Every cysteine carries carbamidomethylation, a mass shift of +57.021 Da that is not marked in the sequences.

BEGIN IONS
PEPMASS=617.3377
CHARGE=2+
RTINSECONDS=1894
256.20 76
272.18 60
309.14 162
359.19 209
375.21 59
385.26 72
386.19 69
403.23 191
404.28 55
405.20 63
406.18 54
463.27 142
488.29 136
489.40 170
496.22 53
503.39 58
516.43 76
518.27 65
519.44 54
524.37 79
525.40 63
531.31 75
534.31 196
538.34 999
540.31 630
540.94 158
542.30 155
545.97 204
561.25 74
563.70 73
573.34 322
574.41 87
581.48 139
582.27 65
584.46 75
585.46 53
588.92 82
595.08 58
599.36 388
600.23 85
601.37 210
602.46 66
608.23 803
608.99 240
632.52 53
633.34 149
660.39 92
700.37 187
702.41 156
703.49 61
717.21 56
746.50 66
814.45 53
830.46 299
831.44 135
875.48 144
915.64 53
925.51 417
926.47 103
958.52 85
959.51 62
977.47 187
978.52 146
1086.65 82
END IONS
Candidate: [+26.0157]-AGPGPGAVLESPR
Est. probability: 0.90
Calculated monoisotopic mass: 1232.6513 Da
Precursor mass error: +7.7 ppm
Explained intensity: 38%
Cleavages seen: 8 of 12
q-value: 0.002
Annotated peaks: 608.23 -> precursor-H2O++ | 540.31 -> y(11)++ | 925.51 -> y(9) | 601.37 -> y(5) | 359.19 -> y(3) | 534.31 -> b(7) | 700.37 -> y(6) | 309.14 -> b(4) | 633.34 -> b(8) | 875.48 -> b(10) | 463.27 -> b(6) | 488.29 -> y(4) | 926.47 -> y(9) iso1 | 746.50 -> b(9) | 602.46 -> y(5) iso1 | 272.18 -> y(2)

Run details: How were the spectra acquired? On Orbitrap Fusion ETD, using CID. MS2 resolution: low (0.5 m/z tolerance). Sample: chemically synthesised peptides.